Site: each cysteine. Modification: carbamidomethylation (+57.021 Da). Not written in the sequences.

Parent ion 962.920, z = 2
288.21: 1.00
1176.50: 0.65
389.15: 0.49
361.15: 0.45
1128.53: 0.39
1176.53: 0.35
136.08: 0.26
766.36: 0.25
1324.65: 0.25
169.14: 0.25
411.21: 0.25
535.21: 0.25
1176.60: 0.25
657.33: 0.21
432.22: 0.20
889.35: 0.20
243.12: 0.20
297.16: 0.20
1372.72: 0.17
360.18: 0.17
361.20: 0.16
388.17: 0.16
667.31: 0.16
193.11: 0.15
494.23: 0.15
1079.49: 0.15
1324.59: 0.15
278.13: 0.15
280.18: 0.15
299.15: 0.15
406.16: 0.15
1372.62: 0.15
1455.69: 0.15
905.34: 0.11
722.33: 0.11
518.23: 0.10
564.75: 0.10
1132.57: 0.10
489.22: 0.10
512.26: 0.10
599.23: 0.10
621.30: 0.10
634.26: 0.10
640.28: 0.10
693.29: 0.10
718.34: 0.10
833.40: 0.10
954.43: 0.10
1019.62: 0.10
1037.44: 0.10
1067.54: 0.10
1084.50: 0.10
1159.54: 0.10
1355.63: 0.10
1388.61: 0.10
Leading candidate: QGGYM[+15.9949]PVPPTDTMMDIR
Posterior probability: 0.90
Molecular formula: C81H129N21O27S3
Matched intensity: 36%
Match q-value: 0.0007
Neutral mass: 1923.825 Da
Residues whose order the peaks leave open: Q1-Y4, P6-V7, P9-D11, T12-D15, I16-R17
Annotated peaks:
m/z 136.08: Imm-Y
m/z 288.21: y2+
m/z 388.17: b4-H2O+
m/z 389.15: b4-NH3+
m/z 406.16: b4+
m/z 489.22: b5-CH4SO+
m/z 535.21: b5-H2O+
m/z 766.36: y6+
m/z 833.40: y14-NH3++
m/z 954.43: precursor-NH3++
m/z 1079.49: y9+
m/z 1159.54: b11+
m/z 1176.53: y10+
m/z 1355.63: y12-NH3+
m/z 1372.62: y12+
m/z 1455.69: y13-CH4SO+

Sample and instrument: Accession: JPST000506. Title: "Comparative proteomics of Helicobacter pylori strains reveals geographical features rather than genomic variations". Recorded for this sample: organism: Helicobacter pylori. Cleavage enzyme: trypsin.